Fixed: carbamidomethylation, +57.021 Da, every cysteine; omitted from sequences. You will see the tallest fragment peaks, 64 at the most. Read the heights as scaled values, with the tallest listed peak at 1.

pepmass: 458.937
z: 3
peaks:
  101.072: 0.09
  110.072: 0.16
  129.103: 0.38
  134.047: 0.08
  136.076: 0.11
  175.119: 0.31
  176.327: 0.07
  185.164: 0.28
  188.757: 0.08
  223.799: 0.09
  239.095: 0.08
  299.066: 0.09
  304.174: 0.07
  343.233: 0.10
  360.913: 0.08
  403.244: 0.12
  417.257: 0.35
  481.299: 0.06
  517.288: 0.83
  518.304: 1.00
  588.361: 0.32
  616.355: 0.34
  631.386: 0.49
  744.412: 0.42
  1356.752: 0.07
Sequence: RFVNVQLTGGKR
Assignment confidence: very high, 99%
PTMs: none | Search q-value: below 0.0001 | Source protein: 40S ribosomal protein S30 (BJF96_g3801, A0AA45ANM9) | Position in protein: 68-79 | Taxon: Verticillium dahliae | Observed mass: 1373.789 Da
Interpreted peaks: 175.119: y1, 417.257: y4, 518.304: y5, 631.386: y6, 304.174: b2, 403.244: b3, 517.288: b4, 616.355: b5, 744.412: b6, 588.361: a5, 101.072: imm(Q)

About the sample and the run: The biological source of the sample is Verticillium dahliae JR2. Cleavage enzyme: trypsin. MS/MS acquired on Q Exactive HF. Fragment m/z values are singly charged equivalents where a charge could be assigned, and as recorded otherwise.